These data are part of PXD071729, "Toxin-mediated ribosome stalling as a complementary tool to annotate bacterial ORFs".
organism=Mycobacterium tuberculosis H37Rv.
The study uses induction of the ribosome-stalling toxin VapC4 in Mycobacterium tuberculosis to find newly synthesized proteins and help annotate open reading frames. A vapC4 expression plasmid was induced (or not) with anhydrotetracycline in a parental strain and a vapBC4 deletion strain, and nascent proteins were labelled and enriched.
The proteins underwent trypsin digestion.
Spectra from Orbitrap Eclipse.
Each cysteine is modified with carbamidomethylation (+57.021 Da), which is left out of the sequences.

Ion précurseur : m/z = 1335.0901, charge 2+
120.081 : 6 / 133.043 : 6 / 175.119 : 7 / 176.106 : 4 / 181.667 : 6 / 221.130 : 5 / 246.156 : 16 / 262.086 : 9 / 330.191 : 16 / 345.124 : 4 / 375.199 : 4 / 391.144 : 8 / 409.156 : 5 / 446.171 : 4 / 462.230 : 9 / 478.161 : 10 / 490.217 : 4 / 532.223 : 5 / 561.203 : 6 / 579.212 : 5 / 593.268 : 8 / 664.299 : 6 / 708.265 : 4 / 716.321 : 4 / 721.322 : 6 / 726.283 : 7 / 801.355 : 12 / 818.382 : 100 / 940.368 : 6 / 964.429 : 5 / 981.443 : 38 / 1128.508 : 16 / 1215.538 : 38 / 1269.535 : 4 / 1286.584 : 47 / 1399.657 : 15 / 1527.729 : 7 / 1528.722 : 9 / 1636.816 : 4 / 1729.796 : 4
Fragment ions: 175.12 is y1, 246.16 is y2, 375.20 is y3, 462.23 is y4, 593.27 is y5, 664.30 is y6, 721.32 is y7, 818.38 is y8, 981.44 is y9, 1128.51 is y10, 1215.54 is y11, 1286.58 is y12, 1399.66 is y13, 1527.73 is y14, 1729.80 is y16, 409.16 is b3, 726.28 is b6, 940.37 is b8, 801.36 is y8-17, 964.43 is y9-17, 1269.54 is y12-17, 391.14 is b3-18, 708.27 is b6-18, 221.13 is a2, 262.09 is int(TC), 446.17 is int(DMAQ), 478.16 is int(CTTD), 120.08 is imm. F, 133.04 is imm. C(cam), 1528.72 is y14 13C
Proposed peptide: FTCTTDVDMAQIASFYPGAMSEAR
Match probability: 99%
Mods: only the fixed ones
Formula: C114H173N29O39S3
Share of listed intensity explained: 88%
Cleavages seen: 17 of 23
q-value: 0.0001
Protein match: Adenosine kinase (adoK, P9WID5)
Precursor neutral mass: 2668.166 Da
Order not shown by the fragments: F1-C3, T4-D6, V7-D8, M9-A10